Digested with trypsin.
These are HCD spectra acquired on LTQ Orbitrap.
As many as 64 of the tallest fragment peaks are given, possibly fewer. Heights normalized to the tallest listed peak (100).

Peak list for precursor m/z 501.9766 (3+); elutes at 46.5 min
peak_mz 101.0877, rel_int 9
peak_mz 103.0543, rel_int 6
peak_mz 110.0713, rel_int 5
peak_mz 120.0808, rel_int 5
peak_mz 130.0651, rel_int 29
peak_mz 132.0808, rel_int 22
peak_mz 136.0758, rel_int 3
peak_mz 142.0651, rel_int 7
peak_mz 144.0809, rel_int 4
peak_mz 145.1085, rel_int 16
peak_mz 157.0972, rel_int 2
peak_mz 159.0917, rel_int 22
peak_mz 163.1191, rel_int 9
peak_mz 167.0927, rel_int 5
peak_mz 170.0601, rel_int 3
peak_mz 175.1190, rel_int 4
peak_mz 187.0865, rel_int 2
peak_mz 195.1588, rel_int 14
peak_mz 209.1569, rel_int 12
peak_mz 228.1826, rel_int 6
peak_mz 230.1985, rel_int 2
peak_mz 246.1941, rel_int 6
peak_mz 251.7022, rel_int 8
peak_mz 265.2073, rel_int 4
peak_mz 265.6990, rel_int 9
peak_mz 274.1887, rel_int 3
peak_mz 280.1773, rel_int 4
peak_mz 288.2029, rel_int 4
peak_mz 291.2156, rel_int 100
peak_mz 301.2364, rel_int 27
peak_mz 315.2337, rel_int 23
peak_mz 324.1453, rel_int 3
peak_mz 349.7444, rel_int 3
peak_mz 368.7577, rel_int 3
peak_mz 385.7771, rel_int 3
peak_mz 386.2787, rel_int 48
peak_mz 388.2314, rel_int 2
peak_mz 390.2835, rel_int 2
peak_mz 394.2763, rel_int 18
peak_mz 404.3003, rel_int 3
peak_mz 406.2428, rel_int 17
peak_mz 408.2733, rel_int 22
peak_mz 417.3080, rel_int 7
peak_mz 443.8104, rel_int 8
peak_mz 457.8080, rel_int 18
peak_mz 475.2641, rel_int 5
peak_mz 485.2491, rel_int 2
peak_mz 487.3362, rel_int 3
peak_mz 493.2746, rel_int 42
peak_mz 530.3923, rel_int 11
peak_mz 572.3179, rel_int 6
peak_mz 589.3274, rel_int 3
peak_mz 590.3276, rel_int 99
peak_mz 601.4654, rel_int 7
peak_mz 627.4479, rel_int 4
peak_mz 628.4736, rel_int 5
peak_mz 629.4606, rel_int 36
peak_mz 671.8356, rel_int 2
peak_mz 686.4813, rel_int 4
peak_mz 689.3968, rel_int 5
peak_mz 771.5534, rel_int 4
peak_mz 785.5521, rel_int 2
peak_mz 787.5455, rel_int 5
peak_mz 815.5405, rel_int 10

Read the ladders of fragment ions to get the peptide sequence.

Precursor neutral mass is 1502.908 Da (m/z 501.9766, charge state 3+).

y ions read from the C-terminal end; the starting point is water plus a proton (19.018):
y1 291.2156: +272.1978 = K(+144.10)
y2 406.2428: +115.0272 = D
y3 493.2746: +87.0318 = S
y4 590.3276: +97.0530 = P
y5 689.3968: +99.0692 = V
What is left from the last y ion to MH+: 814.52 = a gap (residues unknown)

b series, read from the N-terminus, starting from a proton (1.007):
b1 417.3080: +416.3007 = K(+144.10) with the terminal +144.10
b2 530.3923: +113.0843 = L/I
b3 629.4606: +99.0683 = V
b4 815.5405: +186.0799 = W

We match the spectrum to [+144.1021]-K[+144.1021]LVWVPSDK[+144.1021], calculated mass 1502.919 Da. The ladders do not distinguish L from I.

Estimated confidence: 0.99
Peak annotations: 145.1085 intact tag; 159.0917 imm(W); 209.1569 b1^2; 265.6990 b2^2; 274.1887 y1-NH3; 291.2156 y1; 315.2337 b3^2; 388.2314 y2-H2O; 406.2428 y2; 408.2733 b4^2; 417.3080 b1; 457.8080 b5^2; 475.2641 y3-H2O; 493.2746 y3; 530.3923 b2; 572.3179 y4-H2O; 590.3276 y4; 601.4654 a3; 629.4606 b3; 689.3968 y5; 787.5455 a4; 815.5405 b4